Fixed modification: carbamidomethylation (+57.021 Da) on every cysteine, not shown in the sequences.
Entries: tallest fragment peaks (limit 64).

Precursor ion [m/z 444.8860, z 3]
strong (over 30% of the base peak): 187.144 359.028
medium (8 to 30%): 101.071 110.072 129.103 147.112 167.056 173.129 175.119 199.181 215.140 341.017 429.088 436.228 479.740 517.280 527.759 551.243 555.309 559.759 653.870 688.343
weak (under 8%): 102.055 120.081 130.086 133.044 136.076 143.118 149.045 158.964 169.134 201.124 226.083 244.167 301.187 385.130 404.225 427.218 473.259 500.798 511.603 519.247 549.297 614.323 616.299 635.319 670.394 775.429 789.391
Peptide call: TICSHVQNM(ox)VK - very strong
Mods: oxidation on M9
Calculated mass: 1331.6326 Da
Precursor error: +2.7 ppm
Intensity explained: 44%
Measured neutral mass: 1331.636 Da
Order taken from the database: H5-V6, Q7-V10
Explained peaks:
m/z 101.07: immonium Q
m/z 110.07: immonium H
m/z 129.10: y(1)-H2O
m/z 130.09: y(1)-NH3
m/z 133.04: immonium C(cam)
m/z 147.11: y(1)
m/z 187.14: a(2)
m/z 215.14: b(2)
m/z 385.13: internal-CSH
m/z 404.23: y(7)-CH4SO++
m/z 436.23: y(7)++
m/z 479.74: y(8)++
m/z 527.76: y(9)-CH4SO++
m/z 551.24: y(9)-NH3++
m/z 559.76: y(9)++
m/z 616.30: y(10)++
m/z 635.32: y(5)
m/z 670.39: y(6)-CH4SO

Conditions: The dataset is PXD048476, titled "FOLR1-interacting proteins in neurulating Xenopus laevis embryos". Species: Xenopus laevis. The protein sample was treated with trypsin for digestion. The mass spectrometer used for acquisition was Q Exactive.